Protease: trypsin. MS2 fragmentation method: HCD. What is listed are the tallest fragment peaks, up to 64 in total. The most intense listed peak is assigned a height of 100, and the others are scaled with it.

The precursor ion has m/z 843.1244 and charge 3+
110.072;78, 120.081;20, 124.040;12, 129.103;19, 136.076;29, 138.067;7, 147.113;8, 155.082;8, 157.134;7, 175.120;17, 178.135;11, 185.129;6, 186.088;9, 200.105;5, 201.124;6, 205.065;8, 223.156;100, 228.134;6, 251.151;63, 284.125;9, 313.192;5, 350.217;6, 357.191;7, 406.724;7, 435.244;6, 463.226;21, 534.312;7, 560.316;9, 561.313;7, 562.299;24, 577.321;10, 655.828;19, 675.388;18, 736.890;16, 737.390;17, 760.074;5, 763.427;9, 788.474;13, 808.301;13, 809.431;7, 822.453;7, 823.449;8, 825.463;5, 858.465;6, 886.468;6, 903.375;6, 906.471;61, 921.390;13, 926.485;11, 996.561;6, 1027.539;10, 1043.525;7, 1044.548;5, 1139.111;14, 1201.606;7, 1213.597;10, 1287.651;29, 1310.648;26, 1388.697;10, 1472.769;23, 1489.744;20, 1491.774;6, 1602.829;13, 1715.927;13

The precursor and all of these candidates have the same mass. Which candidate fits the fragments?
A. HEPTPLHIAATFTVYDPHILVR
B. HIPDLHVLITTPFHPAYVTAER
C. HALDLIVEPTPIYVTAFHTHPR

B fits best.

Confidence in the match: 99%
Peak identities: imm. H at 110.072, imm. F at 120.081, imm. Y at 136.076, y1 at 175.120, a2 at 223.156, b2 at 251.151, LHV internal at 350.217, b6 2+ at 357.191, b7 2+ at 406.724, b4 at 463.226, PDLHV internal at 562.299, PDLHVL internal at 675.388, y7 at 809.431, y15 2+ at 858.465, y8 at 906.471, y9 at 1043.525, y20 2+ at 1139.111, y11 at 1287.651, y12 at 1388.697, y13 at 1489.744, y14 at 1602.829, y15 at 1715.927
Apparently also in the isolation window: ISM(ox)SEEDLLNAPGETYSVTLSEK, charge 3, m/z 843.74; its peaks: y1 at 147.113, b2 at 201.124, y5 at 577.321, y7 at 763.427, b7 at 808.301, b8 at 921.390, y8 at 926.485, y9 at 1027.539, y11 at 1213.597, y12 at 1310.648